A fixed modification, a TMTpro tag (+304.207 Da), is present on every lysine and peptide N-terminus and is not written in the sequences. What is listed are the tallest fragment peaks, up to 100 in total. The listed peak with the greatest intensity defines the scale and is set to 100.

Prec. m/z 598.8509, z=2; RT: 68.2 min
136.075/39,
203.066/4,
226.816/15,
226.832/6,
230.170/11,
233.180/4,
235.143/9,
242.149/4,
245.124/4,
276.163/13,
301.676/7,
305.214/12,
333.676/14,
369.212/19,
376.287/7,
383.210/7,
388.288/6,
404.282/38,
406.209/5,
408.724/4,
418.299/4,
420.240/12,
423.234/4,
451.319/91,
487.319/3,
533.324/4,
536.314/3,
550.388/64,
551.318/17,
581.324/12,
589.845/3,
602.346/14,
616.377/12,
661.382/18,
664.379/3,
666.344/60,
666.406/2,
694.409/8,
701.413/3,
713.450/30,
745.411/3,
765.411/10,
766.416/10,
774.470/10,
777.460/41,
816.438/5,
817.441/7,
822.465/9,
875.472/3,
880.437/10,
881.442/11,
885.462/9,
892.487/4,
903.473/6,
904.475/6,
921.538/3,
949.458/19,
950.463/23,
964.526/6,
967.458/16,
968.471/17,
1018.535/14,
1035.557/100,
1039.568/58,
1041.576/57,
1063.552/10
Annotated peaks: y2 at 276.16, y3 at 423.23, y4 at 536.31, y5 at 664.38, y6 at 777.46, b1 at 420.24, b2 at 533.32, b3 at 661.38, b4 at 774.47, b5 at 921.54, y3-NH3 at 406.21, prec-H2O²⁺ at 589.85, intact tag at 305.21
Assignment: DLQIFTR [90%]
PTMs: only the fixed ones; Theoretical neutral mass: 1195.6886 Da; Mass error: -1.1 ppm; Source protein: PilC bacterial type II secretion system protein (pilC, Q6MMW2); Location: 67-73

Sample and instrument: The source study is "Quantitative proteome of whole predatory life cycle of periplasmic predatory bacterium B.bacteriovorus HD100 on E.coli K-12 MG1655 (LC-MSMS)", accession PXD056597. This sample is of Bdellovibrio bacteriovorus HD100 origin. Recorded for this sample: strain: HD100 and K-12 MG1655; material: cell pellet; genotype: wild type; medium: Ca/HEPES buffer. The proteins had been digested by trypsin. Instrument | Orbitrap Fusion Lumos.